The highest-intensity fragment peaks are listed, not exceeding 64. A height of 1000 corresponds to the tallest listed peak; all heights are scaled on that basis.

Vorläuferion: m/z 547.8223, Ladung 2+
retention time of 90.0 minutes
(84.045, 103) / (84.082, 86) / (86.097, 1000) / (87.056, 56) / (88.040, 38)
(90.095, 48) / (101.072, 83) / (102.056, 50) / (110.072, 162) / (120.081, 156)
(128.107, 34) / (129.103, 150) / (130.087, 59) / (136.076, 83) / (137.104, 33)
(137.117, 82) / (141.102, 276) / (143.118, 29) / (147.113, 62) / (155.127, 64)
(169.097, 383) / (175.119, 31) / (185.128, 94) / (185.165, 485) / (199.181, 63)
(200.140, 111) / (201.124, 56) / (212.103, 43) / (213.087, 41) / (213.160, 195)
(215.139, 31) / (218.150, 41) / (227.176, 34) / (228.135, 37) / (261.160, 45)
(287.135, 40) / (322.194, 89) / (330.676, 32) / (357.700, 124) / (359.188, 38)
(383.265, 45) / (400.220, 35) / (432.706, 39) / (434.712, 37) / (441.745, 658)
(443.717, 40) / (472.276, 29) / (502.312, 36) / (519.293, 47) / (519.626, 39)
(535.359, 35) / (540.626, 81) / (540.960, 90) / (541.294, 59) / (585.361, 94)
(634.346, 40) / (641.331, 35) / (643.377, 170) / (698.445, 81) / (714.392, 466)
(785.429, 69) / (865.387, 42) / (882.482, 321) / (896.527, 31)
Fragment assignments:
155.127 → y1
502.312 → y4
714.392 → y6
357.700 → y6^2
785.429 → y7
882.482 → y8
441.745 → y8^2
213.160 → b2
137.117 → y1-18
185.165 → a2
141.102 → internal PA-28
169.097 → internal PA
201.124 → internal IS
213.087 → internal PD
261.160 → internal FI
641.331 → internal PAPDFI
86.097 → Imm-L/I
88.040 → Imm-D
120.081 → Imm-F
Best hit: VLPAPDFISK[Label:13C(6)15N(2)]
Confidence: 99%
Other possibilities: none found
Molecular formula: C46[13C]6H83N9[15N]2O14
Calculated monoisotopic mass: 1093.6263 Da
Matched intensity: 62%
Bond coverage: 5 of 9
Protein match: Actin-histidine N-methyltransferase (Setd3, Q9W3U1)
Location: 420-429
Organism: Drosophila melanogaster
Order not shown by the fragments: V1-L2, P5-D6, F7-S9

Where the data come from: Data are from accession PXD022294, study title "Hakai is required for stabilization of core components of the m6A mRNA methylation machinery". The specimen is from Drosophila melanogaster. Experimental condition: strain: S2R+; material: cells; silac mix: Hakai knockdown (heavy) vs lacZ control knockdown (light), forward. The peptides result from digestion with trypsin. Spectra were recorded on Q Exactive Plus using HCD fragmentation.